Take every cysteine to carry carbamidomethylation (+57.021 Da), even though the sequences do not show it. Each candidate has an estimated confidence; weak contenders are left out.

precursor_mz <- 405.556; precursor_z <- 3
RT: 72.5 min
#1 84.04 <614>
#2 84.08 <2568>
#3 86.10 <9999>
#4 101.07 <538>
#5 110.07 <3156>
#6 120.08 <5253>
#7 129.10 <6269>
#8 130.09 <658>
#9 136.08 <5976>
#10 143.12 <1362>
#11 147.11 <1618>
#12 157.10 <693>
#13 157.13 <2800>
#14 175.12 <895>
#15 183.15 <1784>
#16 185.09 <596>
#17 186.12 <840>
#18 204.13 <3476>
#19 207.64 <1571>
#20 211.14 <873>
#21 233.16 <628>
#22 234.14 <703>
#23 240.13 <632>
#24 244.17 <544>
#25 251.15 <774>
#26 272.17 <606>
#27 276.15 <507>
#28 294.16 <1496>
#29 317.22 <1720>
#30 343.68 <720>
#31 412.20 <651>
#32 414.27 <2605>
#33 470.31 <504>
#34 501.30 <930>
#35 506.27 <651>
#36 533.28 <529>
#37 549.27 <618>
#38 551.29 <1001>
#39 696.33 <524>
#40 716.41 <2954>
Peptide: GVHLSGYSPLGK (almost certain)
PTMs: none
Elemental formula: C55H87N15O16
Calculated monoisotopic mass: 1213.6455 Da
Explained intensity: 70%
Bond coverage: 8 of 11
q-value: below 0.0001
Residues the ladder does not order: G1-V2, L4-G6
Fragment annotation:
#1 84.04 <614> unassigned
#2 84.08 <2568> immonium K-NH3
#3 86.10 <9999> immonium L/I
#4 101.07 <538> unassigned
#5 110.07 <3156> immonium H
#6 120.08 <5253> unassigned
#7 129.10 <6269> a2
#8 130.09 <658> y1-NH3
#9 136.08 <5976> immonium Y
#10 143.12 <1362> unassigned
#11 147.11 <1618> y1
#12 157.10 <693> b2
#13 157.13 <2800> unassigned
#14 175.12 <895> unassigned
#15 183.15 <1784> internal PL-CO
#16 185.09 <596> internal SP
#17 186.12 <840> y2-H2O
#18 204.13 <3476> y2
#19 207.64 <1571> y4 2+
#20 211.14 <873> internal PL
#21 233.16 <628> unassigned
#22 234.14 <703> unassigned
#23 240.13 <632> unassigned
#24 244.17 <544> unassigned
#25 251.15 <774> internal HL
#26 272.17 <606> unassigned
#27 276.15 <507> unassigned
#28 294.16 <1496> b3
#29 317.22 <1720> y3
#30 343.68 <720> unassigned
#31 412.20 <651> unassigned
#32 414.27 <2605> y4
#33 470.31 <504> unassigned
#34 501.30 <930> y5
#35 506.27 <651> b10 2+
#36 533.28 <529> b6-H2O
#37 549.27 <618> unassigned
#38 551.29 <1001> b6
#39 696.33 <524> unassigned
#40 716.41 <2954> unassigned

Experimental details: The sample analysed here came from Glycine max. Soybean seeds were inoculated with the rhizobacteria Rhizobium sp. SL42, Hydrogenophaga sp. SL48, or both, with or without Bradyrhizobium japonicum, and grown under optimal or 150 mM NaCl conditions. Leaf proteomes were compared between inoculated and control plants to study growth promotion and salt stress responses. Leaf protein extracted with a plant total protein kit after methanol/acetone washes, tryptic digestion, shotgun LC-MS/MS on Orbitrap, Mascot search against soybean RefSeq. Recorded for this sample: material: leaf; setting: growth chamber, vermiculite; time: 28 days after planting. Proteins were subjected to digestion with trypsin. MS/MS acquired on Q Exactive HF.